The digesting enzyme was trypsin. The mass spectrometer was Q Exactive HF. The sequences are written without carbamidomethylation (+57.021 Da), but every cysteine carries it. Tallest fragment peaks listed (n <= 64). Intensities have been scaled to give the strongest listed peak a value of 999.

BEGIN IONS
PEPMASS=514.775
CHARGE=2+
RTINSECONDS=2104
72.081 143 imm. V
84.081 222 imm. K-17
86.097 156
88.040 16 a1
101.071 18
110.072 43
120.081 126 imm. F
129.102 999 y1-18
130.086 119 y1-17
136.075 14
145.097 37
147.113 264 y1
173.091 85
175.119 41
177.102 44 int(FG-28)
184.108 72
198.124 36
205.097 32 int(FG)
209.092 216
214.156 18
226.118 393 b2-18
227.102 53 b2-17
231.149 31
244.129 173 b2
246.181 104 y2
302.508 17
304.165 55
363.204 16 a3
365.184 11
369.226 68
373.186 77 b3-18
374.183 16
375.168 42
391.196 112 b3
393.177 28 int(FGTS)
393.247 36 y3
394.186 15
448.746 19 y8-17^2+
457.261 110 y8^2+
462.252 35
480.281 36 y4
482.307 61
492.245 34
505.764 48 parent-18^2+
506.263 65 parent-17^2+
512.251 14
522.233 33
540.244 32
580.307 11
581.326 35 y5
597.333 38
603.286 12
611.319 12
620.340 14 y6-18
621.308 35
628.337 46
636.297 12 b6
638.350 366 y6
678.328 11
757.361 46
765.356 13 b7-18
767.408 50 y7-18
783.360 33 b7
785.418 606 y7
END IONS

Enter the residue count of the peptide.
Length: 9 residues.

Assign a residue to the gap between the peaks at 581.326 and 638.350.
The spacing of 57.024 matches glycine (G), whose residue mass is 57.021.

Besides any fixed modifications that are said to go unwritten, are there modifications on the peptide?
No, none.

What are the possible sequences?
DKFGTSFVK [near certain, 99%]

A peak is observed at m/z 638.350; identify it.
At m/z 638.350 the ion is y6, which denotes the last 6 residues (GTSFVK), charge 1+.

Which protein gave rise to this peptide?
non-specific serine/threonine protein kinase (A0A7M7T6N7), residues 3893 to 3901; number of other genes with the same peptide: 9.

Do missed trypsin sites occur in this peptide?
Uncut after K2; total 1.

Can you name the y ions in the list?
y1, y2, y3, y4, y5, y6, y7 and y8.